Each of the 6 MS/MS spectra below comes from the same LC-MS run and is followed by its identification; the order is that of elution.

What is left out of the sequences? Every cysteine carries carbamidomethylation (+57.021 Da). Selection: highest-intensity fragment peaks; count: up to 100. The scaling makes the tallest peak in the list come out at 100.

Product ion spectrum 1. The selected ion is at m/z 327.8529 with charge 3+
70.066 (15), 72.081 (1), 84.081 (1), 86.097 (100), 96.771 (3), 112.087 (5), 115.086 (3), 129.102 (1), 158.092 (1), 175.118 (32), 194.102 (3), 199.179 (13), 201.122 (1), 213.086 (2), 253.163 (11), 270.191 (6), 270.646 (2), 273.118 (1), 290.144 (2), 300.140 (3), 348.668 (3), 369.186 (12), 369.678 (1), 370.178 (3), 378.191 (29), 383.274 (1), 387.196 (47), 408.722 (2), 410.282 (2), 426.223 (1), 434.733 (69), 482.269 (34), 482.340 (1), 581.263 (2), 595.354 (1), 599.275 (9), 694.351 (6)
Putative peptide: LIRPDPDR
Match confidence: confident
PTMs: none; Explained intensity: 91%; Observed mass: 980.537 Da
Assigned peaks: imm. P = 70.066 | imm. L/I = 86.097 | imm. R-NH3 = 112.087 | y1-NH3 = 158.092 | y1 = 175.118 | y3^2 = 194.102 | a2 = 199.179 | internal PD = 213.086 | internal IR = 270.191 | y2-NH3 = 273.118 | y2 = 290.144 | y5^2 = 300.140 | y3-H2O = 369.186 | y6-NH3^2 = 369.678 | y6^2 = 378.191 | b3 = 383.274 | y3 = 387.196 | y7-NH3^2 = 426.223 | y7^2 = 434.733 | internal IRPD = 482.269 | y5-H2O = 581.263 | b5 = 595.354 | y5 = 599.275

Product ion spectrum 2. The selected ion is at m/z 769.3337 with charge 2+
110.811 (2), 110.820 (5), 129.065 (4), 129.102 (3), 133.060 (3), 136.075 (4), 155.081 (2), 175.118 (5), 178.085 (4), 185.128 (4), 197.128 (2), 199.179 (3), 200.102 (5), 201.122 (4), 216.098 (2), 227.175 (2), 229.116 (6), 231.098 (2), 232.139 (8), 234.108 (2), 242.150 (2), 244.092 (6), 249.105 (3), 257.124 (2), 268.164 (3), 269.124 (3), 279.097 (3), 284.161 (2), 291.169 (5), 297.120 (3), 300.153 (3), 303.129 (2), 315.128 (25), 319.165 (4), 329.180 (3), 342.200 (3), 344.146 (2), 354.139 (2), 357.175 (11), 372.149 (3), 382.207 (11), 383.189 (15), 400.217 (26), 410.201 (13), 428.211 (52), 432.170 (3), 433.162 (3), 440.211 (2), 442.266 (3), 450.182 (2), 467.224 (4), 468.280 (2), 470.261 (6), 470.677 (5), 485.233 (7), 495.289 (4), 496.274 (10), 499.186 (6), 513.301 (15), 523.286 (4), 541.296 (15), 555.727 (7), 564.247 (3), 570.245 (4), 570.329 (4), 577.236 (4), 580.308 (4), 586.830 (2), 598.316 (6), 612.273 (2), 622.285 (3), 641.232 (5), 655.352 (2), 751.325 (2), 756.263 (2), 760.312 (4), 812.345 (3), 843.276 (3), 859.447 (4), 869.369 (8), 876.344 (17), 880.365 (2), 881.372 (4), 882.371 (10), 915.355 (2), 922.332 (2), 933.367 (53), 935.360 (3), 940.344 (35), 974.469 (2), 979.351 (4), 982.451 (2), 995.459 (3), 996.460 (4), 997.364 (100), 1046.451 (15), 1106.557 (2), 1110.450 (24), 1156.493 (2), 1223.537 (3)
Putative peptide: AGADLIGPSDM(+15.99)M(+15.99)DGR
Match confidence: confident
PTMs: oxidation on M11 and oxidation on M12; Explained intensity: 70%; Observed mass: 1536.653 Da
Assigned peaks: b2 = 129.065 | internal GP = 155.081 | y1 = 175.118 | internal LI-CO = 199.179 | b3 = 200.102 | internal DL-CO = 201.122 | internal LI = 227.175 | internal DL = 229.116 | y2 = 232.139 | internal GAD = 244.092 | internal IGP = 268.164 | b4-H2O = 297.120 | internal ADL = 300.153 | b4 = 315.128 | internal DLI = 342.200 | internal GADL = 357.175 | a5 = 400.217 | b5-H2O = 410.201 | b5 = 428.211 | y8^2 = 470.677 | y9^2 = 499.186 | a6 = 513.301 | b6-H2O = 523.286 | b6 = 541.296 | y10^2 = 555.727 | y5-CH4SO = 577.236 | b7-H2O = 580.308 | b7 = 598.316 | y11^2 = 612.273 | y5 = 641.232 | y6 = 756.263 | y8-CH4SO = 876.344 | y8-H2O = 922.332 | y9-CH4SO = 933.367 | y8 = 940.344 | y9-H2O = 979.351 | y9 = 997.364 | y10-CH4SO = 1046.451 | y10 = 1110.450 | y11 = 1223.537

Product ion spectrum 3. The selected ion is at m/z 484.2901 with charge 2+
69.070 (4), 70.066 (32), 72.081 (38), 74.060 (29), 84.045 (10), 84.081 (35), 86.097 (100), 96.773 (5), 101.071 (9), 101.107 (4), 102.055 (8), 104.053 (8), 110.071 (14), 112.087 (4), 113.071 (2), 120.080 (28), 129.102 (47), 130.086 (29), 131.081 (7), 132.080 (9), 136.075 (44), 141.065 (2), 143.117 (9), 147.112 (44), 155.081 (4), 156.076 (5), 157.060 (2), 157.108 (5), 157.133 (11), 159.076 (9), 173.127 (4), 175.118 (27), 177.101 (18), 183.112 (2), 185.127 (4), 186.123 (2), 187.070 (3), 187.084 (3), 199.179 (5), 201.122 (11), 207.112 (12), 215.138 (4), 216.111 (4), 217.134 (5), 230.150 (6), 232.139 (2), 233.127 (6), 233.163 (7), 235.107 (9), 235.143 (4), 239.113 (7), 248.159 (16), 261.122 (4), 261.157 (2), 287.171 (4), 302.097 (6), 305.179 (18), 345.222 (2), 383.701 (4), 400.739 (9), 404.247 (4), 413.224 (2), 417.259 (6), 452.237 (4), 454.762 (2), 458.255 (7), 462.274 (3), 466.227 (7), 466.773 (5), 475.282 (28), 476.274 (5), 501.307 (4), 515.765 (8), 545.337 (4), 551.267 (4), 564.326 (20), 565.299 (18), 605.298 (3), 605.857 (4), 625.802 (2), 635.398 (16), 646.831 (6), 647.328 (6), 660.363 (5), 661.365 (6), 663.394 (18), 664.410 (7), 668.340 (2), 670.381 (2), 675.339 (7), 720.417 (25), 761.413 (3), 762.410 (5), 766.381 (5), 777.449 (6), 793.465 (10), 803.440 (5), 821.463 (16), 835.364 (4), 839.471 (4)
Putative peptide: RFLFVGTK
Match confidence: confident
PTMs: none; Explained intensity: 51%; Observed mass: 966.566 Da
Assigned peaks: imm. V = 72.081 | imm. T = 74.060 | imm. K-NH3 = 84.081 | imm. L/I = 86.097 | imm. K = 101.107 | imm. R-NH3 = 112.087 | imm. F = 120.080 | y1-H2O = 129.102 | y1-NH3 = 130.086 | y1 = 147.112 | y2-H2O = 230.150 | y2 = 248.159 | y3-H2O = 287.171 | y3 = 305.179 | y4 = 404.247 | b3 = 417.259 | prec-H2O^2 = 475.282 | b4 = 564.326 | a5 = 635.398 | b5 = 663.394 | b6 = 720.417 | a7 = 793.465 | b7 = 821.463

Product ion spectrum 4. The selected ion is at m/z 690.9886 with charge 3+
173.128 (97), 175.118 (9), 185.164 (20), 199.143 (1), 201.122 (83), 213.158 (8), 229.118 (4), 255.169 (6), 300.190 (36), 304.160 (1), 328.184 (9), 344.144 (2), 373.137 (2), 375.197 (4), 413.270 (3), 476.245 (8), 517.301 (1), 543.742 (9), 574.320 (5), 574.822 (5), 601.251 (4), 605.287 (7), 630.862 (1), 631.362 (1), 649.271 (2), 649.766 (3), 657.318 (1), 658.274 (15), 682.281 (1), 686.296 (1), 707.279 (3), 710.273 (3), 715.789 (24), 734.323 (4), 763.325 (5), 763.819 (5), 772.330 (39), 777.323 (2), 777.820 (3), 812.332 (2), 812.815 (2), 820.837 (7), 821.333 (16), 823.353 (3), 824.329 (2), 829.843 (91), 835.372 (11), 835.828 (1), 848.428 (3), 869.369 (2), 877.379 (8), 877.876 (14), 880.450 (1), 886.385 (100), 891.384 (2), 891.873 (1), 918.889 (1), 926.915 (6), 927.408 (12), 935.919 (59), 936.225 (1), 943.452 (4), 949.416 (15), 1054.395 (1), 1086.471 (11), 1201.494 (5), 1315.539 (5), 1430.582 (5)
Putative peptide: SLVIDIDNDHNTEETAER
Match confidence: confident
PTMs: none; Explained intensity: 93%; Observed mass: 2069.944 Da
Assigned peaks: a2 = 173.128 | y1 = 175.118 | internal LV-CO = 185.164 | b2 = 201.122 | internal LV = 213.158 | internal ID = 229.118 | b3 = 300.190 | y2 = 304.160 | internal VID = 328.184 | internal DID = 344.144 | y3 = 375.197 | b4 = 413.270 | y4 = 476.245 | y9^2 = 543.742 | y10^2 = 601.251 | y5 = 605.287 | y11-H2O^2 = 649.271 | y11-NH3^2 = 649.766 | y11^2 = 658.274 | y12-NH3^2 = 707.279 | y12^2 = 715.789 | y6 = 734.323 | y13-H2O^2 = 763.325 | y13-NH3^2 = 763.819 | y13^2 = 772.330 | y14-H2O^2 = 820.837 | y14-NH3^2 = 821.333 | y14^2 = 829.843 | y7 = 835.372 | y15-H2O^2 = 877.379 | y15-NH3^2 = 877.876 | y15^2 = 886.385 | y16-H2O^2 = 926.915 | y16-NH3^2 = 927.408 | y16^2 = 935.919 | y8 = 949.416 | y9 = 1086.471 | y10 = 1201.494 | y11 = 1315.539 | y12 = 1430.582

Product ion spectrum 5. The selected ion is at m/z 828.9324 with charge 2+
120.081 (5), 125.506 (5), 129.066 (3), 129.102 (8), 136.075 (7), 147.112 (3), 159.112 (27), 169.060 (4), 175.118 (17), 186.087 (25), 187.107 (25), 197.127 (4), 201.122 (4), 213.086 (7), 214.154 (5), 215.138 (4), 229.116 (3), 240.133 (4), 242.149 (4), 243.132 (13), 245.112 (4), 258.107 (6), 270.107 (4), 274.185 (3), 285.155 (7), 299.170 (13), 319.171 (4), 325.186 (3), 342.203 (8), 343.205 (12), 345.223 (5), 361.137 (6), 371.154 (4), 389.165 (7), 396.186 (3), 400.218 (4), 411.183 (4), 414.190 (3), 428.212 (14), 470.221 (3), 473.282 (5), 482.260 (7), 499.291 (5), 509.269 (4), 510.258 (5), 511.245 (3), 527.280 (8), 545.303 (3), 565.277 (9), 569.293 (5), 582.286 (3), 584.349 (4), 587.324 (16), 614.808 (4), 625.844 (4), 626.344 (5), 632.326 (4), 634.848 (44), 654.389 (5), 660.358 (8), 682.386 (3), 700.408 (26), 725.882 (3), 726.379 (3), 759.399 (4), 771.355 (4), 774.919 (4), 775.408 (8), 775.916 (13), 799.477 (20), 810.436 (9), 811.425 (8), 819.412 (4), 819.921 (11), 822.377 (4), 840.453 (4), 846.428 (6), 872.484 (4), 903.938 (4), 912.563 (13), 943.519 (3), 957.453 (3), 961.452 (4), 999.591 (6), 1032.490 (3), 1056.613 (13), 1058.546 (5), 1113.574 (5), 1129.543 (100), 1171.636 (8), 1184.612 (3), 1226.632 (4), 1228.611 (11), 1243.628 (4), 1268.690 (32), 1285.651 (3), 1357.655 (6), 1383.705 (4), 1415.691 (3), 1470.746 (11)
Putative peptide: SVSDPDGSLVLNQAVR
Match confidence: confident
PTMs: none; Explained intensity: 40%; Observed mass: 1655.850 Da
Assigned peaks: a2 = 159.112 | y1 = 175.118 | b2 = 187.107 | internal PDG = 270.107 | y2 = 274.185 | internal QAV = 299.170 | y3 = 345.223 | b4-H2O = 371.154 | b4 = 389.165 | internal PDGSL = 470.221 | y4 = 473.282 | internal PDGSLV = 569.293 | y5 = 587.324 | y12-H2O^2 = 625.844 | y12-H2O^2 iso1 = 626.344 | y12^2 = 634.848 | y6 = 700.408 | y7 = 799.477 | prec-H2O^2 = 819.921 | y8 = 912.563 | b10 = 957.453 | y9 = 999.591 | y10 = 1056.613 | y11 = 1171.636 | y12 = 1268.690 | y13 = 1383.705 | y14 = 1470.746

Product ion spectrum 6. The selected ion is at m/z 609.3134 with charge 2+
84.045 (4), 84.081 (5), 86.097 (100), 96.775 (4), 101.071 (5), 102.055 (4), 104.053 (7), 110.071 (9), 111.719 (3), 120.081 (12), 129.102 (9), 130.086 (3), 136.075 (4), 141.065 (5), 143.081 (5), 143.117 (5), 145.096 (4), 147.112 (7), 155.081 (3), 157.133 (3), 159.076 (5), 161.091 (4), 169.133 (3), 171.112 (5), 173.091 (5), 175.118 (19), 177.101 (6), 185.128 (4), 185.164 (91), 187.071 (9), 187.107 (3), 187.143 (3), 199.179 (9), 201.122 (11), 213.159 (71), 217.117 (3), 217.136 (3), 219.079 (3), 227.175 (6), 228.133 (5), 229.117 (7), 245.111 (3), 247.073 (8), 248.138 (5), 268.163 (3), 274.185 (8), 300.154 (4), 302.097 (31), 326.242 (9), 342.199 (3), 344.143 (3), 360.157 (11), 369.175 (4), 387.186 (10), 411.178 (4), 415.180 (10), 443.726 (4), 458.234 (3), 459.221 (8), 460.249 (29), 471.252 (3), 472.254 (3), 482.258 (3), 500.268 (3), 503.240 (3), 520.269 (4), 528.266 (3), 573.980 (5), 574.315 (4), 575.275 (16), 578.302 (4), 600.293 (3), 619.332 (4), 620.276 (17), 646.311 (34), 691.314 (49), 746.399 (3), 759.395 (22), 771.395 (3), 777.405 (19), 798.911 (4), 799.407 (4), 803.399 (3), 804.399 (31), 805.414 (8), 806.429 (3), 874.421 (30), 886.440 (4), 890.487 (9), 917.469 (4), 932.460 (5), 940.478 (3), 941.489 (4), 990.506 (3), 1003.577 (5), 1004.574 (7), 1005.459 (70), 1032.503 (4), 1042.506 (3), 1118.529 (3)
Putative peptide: VIMDLADGEVR
Match confidence: confident
PTMs: none; Explained intensity: 59%; Observed mass: 1216.612 Da
Assigned peaks: imm. E-H2O = 84.045 | imm. L/I = 86.097 | imm. E = 102.055 | imm. M = 104.053 | internal LA-CO = 157.133 | internal AD-CO = 159.076 | y1 = 175.118 | internal LA = 185.128 | a2 = 185.164 | internal AD = 187.071 | internal DL-CO = 201.122 | b2 = 213.159 | internal MD-CO = 219.079 | internal DL = 229.117 | internal MD = 247.073 | y2 = 274.185 | internal DLA = 300.154 | internal DGE = 302.097 | internal IMD = 360.157 | internal DLAD = 415.180 | b4 = 459.221 | y4 = 460.249 | y5 = 575.275 | y6 = 646.311 | y7 = 759.395 | y8 = 874.421 | y9 = 1005.459

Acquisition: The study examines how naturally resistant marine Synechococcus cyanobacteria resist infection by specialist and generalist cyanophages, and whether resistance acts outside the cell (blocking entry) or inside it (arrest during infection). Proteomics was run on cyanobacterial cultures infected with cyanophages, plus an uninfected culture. Sample conditions: organism: Synechococcus; treatment: cyanophage infection. Cleavage enzyme: trypsin. Instrument: Q Exactive; fragmentation: HCD.